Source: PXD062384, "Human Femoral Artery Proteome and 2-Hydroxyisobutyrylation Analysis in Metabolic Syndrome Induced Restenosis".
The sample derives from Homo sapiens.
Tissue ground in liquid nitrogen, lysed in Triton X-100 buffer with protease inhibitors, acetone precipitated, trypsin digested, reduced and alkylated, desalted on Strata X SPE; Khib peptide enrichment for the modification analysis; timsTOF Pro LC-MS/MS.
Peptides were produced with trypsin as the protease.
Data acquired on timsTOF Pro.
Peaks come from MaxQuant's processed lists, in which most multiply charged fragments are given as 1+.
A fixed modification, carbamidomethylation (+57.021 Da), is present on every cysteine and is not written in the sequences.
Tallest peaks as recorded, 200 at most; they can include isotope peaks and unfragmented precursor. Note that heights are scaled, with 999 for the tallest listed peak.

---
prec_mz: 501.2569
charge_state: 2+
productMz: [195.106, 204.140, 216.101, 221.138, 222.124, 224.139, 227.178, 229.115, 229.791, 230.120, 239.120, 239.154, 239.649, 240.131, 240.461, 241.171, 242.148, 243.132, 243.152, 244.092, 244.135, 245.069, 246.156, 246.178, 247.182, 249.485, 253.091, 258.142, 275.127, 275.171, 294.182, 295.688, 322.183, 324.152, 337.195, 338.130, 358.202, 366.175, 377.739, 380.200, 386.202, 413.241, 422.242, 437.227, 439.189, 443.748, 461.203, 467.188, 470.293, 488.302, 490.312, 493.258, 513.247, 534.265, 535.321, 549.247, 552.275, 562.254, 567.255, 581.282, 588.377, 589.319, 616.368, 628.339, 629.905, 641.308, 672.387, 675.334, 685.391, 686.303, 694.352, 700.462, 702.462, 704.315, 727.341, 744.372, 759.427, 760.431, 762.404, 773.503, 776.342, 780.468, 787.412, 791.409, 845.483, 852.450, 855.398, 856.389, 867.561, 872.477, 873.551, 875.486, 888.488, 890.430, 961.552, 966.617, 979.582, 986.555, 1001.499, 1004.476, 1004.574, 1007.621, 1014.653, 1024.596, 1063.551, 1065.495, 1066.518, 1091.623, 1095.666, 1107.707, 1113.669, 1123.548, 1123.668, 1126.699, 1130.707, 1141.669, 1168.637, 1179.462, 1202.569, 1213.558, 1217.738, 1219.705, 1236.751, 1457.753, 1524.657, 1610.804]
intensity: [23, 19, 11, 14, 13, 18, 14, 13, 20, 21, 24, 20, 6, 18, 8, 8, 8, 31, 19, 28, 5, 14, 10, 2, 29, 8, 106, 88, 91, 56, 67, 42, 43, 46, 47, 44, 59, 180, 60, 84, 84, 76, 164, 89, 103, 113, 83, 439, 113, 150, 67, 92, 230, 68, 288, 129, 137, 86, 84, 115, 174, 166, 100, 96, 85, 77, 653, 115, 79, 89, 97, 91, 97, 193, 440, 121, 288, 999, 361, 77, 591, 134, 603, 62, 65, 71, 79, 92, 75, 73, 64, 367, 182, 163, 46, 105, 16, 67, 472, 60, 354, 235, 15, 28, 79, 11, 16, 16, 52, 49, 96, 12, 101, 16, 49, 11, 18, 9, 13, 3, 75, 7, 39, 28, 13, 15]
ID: DVDHLFQK (0.99)
Modified residues: none
Monoisotopic mass: 1000.4978 Da
Matched intensity: 29%
Backbone bonds with an ion: 7 of 7
Observed mass: 1000.499 Da
Peak annotations: 672.387: y5; 787.412: y6; 1001.499: precursor; 727.341: b6; 467.188: b4; 535.321: y4; 513.247: internal DHLF; 366.175: internal DHL; 422.242: y3; 443.748: y7++; 258.142: y2-NH3; 562.254: b5-H2O; 855.398: b7; 275.171: y2